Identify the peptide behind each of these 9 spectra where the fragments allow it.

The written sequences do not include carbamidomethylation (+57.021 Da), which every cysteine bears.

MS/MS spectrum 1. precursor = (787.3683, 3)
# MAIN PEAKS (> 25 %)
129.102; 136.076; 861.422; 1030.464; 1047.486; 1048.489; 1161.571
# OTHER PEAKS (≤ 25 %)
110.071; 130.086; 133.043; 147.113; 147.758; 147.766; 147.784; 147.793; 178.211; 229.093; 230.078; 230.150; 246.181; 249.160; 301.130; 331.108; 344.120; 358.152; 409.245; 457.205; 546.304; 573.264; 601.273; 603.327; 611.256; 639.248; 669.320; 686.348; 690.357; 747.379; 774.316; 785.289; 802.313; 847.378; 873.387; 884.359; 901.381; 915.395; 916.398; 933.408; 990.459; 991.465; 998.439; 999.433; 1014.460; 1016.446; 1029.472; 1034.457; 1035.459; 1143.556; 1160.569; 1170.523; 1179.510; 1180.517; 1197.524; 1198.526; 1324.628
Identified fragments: 147.113 -> y1, 246.181 -> y2, 409.245 -> y3, 546.304 -> y4, 603.327 -> y5, 690.357 -> y6, 747.379 -> y7, 861.422 -> y8, 990.459 -> y9, 1047.486 -> y10, 1160.569 -> y11, 230.150 -> b2, 573.264 -> b5, 686.348 -> b6, 933.408 -> b8, 1034.457 -> b9, 1197.524 -> b10, 129.102 -> y1-H2O, 130.086 -> y1-NH3, 1029.472 -> y10-H2O, 1030.464 -> y10-NH3, 998.439 -> y18-H2O++, 669.320 -> b6-NH3, 915.395 -> b8-H2O, 1016.446 -> b9-H2O, 1179.510 -> b10-H2O, 229.093 -> internal NN, 230.078 -> internal ND, 301.130 -> internal HY, 344.120 -> internal NND, 358.152 -> internal GHY, 457.205 -> internal NNDI, 110.071 -> H immonium, 133.043 -> C(cam) immonium, 136.076 -> Y immonium, 916.398 -> b8-H2O 13C, 991.465 -> y9 13C, 1035.459 -> b9 13C, 1048.489 -> y10 13C, 1161.571 -> y11 13C, 1180.517 -> b10-H2O 13C, 1198.526 -> b10 13C
Possible identities: {"TKNNDICSTYIGENGSGHYVK isolated at M+3": 0.99}
Intensity explained: 79%

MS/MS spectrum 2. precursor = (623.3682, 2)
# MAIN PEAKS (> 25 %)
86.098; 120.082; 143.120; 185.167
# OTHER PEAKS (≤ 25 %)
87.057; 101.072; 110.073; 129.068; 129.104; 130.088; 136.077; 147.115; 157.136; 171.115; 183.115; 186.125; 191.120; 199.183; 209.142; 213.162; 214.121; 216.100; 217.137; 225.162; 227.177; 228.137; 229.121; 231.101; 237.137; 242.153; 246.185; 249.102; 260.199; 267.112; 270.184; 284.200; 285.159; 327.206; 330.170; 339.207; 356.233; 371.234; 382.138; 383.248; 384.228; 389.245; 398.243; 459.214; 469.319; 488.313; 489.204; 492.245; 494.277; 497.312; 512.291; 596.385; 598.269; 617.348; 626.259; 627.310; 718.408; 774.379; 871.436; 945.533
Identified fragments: -
Possible identities: unknown

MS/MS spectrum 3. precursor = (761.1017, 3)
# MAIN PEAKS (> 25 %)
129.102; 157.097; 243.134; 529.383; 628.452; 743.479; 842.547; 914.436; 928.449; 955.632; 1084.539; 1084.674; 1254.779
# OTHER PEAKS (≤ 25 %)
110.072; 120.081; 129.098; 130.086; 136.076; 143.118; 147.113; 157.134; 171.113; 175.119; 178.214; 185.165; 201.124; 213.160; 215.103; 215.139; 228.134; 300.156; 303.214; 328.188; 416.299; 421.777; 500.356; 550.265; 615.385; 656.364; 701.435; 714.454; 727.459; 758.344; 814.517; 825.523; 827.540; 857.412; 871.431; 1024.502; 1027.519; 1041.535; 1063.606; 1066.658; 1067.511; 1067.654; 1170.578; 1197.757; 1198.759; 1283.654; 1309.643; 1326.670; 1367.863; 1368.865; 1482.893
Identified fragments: 147.113 -> y1, 303.214 -> y2, 416.299 -> y3, 529.383 -> y4, 628.452 -> y5, 743.479 -> y6, 842.547 -> y7, 421.777 -> y7++, 955.632 -> y8, 1084.674 -> y9, 1197.757 -> y10, 1254.779 -> y11, 1367.863 -> y12, 1482.893 -> y13, 1063.606 -> y19++, 1084.539 -> b10, 129.102 -> y1-H2O, 130.086 -> y1-NH3, 825.523 -> y7-NH3, 1066.658 -> y9-H2O, 1067.654 -> y9-NH3, 1067.511 -> b10-NH3, 143.118 -> internal IG-CO, 171.113 -> internal IG, 185.165 -> internal IV-CO, 213.160 -> internal IV, 215.103 -> internal VD, 215.139 -> internal IE-CO, 243.134 -> internal IE, 300.156 -> internal GIE, 328.188 -> internal IVD, 1198.759 -> y10 13C, 1368.865 -> y12 13C
Possible identities: {"[Acetyl]-IAN[Deamidated]NNTKDIGIEIVDVLIRK": 0.35, "[Acetyl]-IANN[Deamidated]NTKDIGIEIVDVLIRK": 0.30, "[Acetyl]-IANNN[Deamidated]TKDIGIEIVDVLIRK": 0.25}
The peaks do not settle the modification site.

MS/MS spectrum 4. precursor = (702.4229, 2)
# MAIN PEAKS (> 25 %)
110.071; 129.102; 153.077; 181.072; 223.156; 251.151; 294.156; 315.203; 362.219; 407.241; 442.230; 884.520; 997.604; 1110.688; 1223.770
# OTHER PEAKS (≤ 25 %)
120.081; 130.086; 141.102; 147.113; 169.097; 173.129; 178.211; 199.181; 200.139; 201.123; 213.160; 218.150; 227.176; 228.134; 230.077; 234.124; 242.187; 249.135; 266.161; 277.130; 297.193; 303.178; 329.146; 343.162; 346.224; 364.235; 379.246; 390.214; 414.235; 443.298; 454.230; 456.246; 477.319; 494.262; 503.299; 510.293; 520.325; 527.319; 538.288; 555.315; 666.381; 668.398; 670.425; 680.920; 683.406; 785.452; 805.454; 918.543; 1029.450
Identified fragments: 147.113 -> y1, 218.150 -> y2, 315.203 -> y3, 443.298 -> y4, 670.425 -> y6, 785.452 -> y7, 884.520 -> y8, 997.604 -> y9, 1110.688 -> y10, 1223.770 -> y11, 129.102 -> y1-H2O, 130.086 -> y1-NH3, 200.139 -> y2-H2O, 201.123 -> y2-NH3, 297.193 -> y3-H2O, 329.146 -> internal VDN, 343.162 -> internal DNL, 442.230 -> internal IVDN, 110.071 -> H immonium
Possible identities: {"[Acetyl]-HIIIVDNLKPAK isolated at M+1": 0.90}
Intensity explained: 42%

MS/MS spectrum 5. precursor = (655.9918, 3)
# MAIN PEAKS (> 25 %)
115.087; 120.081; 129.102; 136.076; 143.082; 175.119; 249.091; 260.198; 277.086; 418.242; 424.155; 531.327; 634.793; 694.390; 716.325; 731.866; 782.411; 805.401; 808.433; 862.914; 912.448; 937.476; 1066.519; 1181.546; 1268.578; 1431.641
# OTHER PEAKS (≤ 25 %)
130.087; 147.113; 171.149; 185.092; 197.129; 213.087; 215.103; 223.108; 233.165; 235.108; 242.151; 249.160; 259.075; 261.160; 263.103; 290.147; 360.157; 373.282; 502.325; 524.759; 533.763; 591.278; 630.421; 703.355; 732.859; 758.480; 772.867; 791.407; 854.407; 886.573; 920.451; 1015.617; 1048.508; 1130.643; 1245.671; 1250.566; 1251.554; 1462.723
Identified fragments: 147.113 -> y1, 260.198 -> y2, 373.282 -> y3, 502.325 -> y4, 630.421 -> y5, 758.480 -> y6, 886.573 -> y7, 1015.617 -> y8, 1130.643 -> y9, 1245.671 -> y10, 703.355 -> y11++, 1462.723 -> y12, 731.866 -> y12++, 805.401 -> y13++, 862.914 -> y14++, 912.448 -> y15++, 129.102 -> y1-H2O, 130.087 -> y1-NH3, 854.407 -> y14-NH3++, 120.081 -> F immonium
Possible identities: {"[Acetyl]-VVDFGCDDEKQKEILK isolated at M+1": 0.99}
Intensity explained: 28%

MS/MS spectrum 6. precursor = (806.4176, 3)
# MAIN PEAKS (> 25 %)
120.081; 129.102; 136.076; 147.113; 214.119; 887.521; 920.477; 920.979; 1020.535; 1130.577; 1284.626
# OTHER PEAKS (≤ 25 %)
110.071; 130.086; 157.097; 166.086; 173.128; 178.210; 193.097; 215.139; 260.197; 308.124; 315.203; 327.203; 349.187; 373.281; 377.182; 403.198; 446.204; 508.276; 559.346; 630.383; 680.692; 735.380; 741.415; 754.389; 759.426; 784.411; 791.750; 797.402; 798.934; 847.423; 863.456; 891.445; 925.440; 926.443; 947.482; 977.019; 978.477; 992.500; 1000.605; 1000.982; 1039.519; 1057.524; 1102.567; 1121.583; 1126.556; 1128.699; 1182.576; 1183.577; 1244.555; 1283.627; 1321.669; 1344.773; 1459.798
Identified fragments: -
Possible identities: not identified

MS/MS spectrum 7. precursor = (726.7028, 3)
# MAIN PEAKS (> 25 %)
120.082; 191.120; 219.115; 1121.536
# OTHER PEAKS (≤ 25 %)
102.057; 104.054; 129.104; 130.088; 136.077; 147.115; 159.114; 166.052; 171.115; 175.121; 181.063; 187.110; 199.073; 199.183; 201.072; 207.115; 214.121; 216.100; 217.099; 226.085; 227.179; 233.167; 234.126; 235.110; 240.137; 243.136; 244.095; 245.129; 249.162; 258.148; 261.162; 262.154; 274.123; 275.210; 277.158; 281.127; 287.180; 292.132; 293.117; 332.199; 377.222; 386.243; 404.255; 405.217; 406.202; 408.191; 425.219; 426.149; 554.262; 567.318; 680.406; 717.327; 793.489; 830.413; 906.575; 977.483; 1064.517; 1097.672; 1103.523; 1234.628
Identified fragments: -
Possible identities: unidentified

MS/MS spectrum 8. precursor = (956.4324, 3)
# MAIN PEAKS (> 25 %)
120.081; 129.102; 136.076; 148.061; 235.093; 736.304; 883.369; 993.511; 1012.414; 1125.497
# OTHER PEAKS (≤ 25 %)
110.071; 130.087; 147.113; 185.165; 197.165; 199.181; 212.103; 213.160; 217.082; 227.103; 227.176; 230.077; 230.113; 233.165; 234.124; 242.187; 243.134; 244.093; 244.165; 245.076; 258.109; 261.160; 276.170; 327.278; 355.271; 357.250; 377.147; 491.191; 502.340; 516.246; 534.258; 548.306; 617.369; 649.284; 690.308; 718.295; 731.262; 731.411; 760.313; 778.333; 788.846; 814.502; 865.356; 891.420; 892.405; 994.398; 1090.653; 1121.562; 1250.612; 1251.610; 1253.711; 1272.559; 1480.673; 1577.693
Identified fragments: 148.061 -> y1, 235.093 -> y2, 736.304 -> y6, 883.369 -> y7, 1012.414 -> y8, 1125.497 -> y9, 1272.559 -> y10, 994.398 -> y16++, 242.187 -> b2, 355.271 -> b3, 502.340 -> b4, 617.369 -> b5, 731.411 -> b6, 993.511 -> b8, 1121.562 -> b9, 1250.612 -> b10, 217.082 -> y2-H2O, 718.295 -> y6-H2O, 865.356 -> y7-H2O, 788.846 -> b13-NH3++, 327.278 -> a3, 199.181 -> internal II-CO, 227.176 -> internal II, 230.077 -> internal N[Deamidated]N, 230.113 -> internal QE-CO, 233.165 -> internal IF-CO, 243.134 -> internal IE, 244.093 -> internal DQ, 245.076 -> internal ED, 258.109 -> internal QE, 261.160 -> internal IF, 276.170 -> internal FK, 377.147 -> internal FN[Deamidated]N, 491.191 -> internal NDNF, 534.258 -> internal EFKE, 120.081 -> F immonium, 1251.610 -> b10 13C
Possible identities: {"KIIFN[Deamidated]NFDQENDNFIEFKEDESE isolated at M+2": 0.75, "KIIFNN[Deamidated]FDQENDNFIEFKEDESE isolated at M+2": 0.10, "KIIFN[Deamidated]NFDQEN[Deamidated]DNFIEFKEDESE isolated at M+1": 0.10}

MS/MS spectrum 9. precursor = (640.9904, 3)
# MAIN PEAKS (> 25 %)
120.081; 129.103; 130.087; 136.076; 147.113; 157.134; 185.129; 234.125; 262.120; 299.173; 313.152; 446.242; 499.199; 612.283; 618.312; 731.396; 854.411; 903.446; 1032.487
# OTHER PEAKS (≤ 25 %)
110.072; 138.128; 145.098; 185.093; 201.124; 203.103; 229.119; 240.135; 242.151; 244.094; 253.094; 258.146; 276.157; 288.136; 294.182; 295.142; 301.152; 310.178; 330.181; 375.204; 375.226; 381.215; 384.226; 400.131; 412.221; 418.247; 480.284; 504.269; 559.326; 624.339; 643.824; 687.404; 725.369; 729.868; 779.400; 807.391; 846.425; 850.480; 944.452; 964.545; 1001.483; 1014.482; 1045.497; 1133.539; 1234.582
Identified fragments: 147.113 -> y1, 276.157 -> y2, 375.226 -> y3, 504.269 -> y4, 618.312 -> y5, 731.396 -> y6, 846.425 -> y7, 903.446 -> y8, 1032.487 -> y9, 1133.539 -> y10, 1234.582 -> y11, 185.129 -> b2, 299.173 -> b3, 446.242 -> b4, 559.326 -> b5, 129.103 -> y1-H2O, 130.087 -> y1-NH3, 258.146 -> y2-H2O, 1014.482 -> y9-H2O, 157.134 -> a2, 418.247 -> a4, 185.093 -> internal TT-H2O, 201.124 -> internal N[Deamidated]L-CO, 203.103 -> internal TT, 229.119 -> internal N[Deamidated]L, 234.125 -> internal NF-CO, 242.151 -> internal IQ, 244.094 -> internal NE, 262.120 -> internal NF, 375.204 -> internal INF, 120.081 -> F immonium
Possible identities: {"AINFIQTTEGN[Deamidated]LNEVEK": 0.99}
Error: +0.9 ppm | Intensity explained: 62%

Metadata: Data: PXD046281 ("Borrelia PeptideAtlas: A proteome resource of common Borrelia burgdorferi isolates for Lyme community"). Sample species: Borreliella burgdorferi.